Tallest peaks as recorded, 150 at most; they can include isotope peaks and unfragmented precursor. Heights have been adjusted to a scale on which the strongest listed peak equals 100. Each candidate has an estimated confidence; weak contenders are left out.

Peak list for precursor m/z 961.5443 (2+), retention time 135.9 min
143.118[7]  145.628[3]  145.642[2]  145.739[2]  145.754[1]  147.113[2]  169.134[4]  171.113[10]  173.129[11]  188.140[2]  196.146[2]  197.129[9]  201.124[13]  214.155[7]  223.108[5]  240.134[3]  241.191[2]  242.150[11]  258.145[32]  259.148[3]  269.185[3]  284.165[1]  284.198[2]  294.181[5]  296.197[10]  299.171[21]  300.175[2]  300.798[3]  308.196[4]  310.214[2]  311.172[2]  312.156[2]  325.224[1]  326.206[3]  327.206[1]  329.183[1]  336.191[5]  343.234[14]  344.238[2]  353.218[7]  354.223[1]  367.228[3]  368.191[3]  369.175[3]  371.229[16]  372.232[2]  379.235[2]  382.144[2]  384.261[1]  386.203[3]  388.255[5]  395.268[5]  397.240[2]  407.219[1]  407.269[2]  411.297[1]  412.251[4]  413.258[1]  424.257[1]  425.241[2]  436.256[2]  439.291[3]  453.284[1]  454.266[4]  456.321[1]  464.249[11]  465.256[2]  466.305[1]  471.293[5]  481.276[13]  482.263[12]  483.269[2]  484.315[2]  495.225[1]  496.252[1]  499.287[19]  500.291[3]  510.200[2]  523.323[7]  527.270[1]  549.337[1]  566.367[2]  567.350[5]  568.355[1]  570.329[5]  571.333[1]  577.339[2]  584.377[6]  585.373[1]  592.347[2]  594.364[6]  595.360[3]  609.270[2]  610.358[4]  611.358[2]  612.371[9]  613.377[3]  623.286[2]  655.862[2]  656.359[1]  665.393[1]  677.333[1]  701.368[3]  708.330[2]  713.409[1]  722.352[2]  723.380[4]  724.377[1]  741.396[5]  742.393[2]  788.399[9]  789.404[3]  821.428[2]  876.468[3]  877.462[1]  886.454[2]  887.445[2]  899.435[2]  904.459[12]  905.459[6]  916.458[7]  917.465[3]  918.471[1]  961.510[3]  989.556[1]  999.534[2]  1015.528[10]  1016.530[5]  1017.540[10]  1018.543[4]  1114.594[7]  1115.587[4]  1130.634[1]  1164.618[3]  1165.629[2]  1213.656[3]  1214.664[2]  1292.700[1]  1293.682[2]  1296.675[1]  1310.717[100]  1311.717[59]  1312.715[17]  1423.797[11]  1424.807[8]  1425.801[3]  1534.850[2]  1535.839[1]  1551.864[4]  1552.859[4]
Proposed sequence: SLGLQIPVVVQSMYIFK
Probability correct: 0.99
PTMs: none
Formula: C91H148N20O23S
Precursor error: -0.3 ppm
Intensity explained: 73%
Cleavages seen: 15 of 16
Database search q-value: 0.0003
Taxon: Rattus norvegicus
Residues the ladder does not order: S1-L2
Peak annotations:
- 143.118: int. LG-CO
- 147.113: y1
- 169.134: int. PV-CO
- 171.113: int. LG
- 173.129: a2
- 197.129: int. PV
- 201.124: b2
- 214.155: int. LQ-CO
- 240.134: b3-H2O
- 242.150: int. LQ
- 258.145: b3
- 259.148: b3 M+1
- 284.198: int. LGL
- 294.181: y2
- 296.197: int. PVV
- 299.171: int. GLQ
- 300.175: int. GLQ M+1
- 310.214: int. IPV
- 343.234: a4
- 344.238: a4 M+1
- 353.218: b4-H2O
- 354.223: b4-H2O M+1
- 371.229: b4
- 372.232: b4 M+1
- 382.144: int. SMY
- 395.268: int. PVVV
- 407.269: y3
- 471.293: a5
- 481.276: b5-H2O
- 482.263: b5-NH3
- 483.269: b5-NH3 M+1
- 495.225: int. SMYI
- 499.287: b5
- 500.291: b5 M+1
- 510.200: int. QSMY
- 523.323: int. PVVVQ
- 570.329: y4
- 571.333: y4 M+1
- 584.377: a6
- 594.364: b6-H2O
- 610.358: int. PVVVQS
- 611.358: int. PVVVQS M+1
- 612.371: b6
- 613.377: b6 M+1
- 655.862: y11^2
- 656.359: y11^2 M+1
- 701.368: y5
- 788.399: y6
- 789.404: y6 M+1
- 899.435: y7-NH3
- 916.458: y7
- 917.465: y7 M+1
- 918.471: y7 M+2
- 1015.528: y8
- 1016.530: y8 M+1
- 1114.594: y9
- 1213.656: y10
- 1214.664: y10 M+1
- 1292.700: y11-H2O
- 1293.682: y11-NH3
- 1310.717: y11
- 1311.717: y11 M+1
- 1312.715: y11 M+2
- 1423.797: y12
- 1424.807: y12 M+1
- 1425.801: y12 M+2
- 1551.864: y13
- 1552.859: y13 M+1

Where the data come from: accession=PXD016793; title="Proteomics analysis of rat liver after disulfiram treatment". Taxon: Rattus norvegicus. Protease for the digest: trypsin. The fragmentation method was HCD, and the measurements were made on Q Exactive.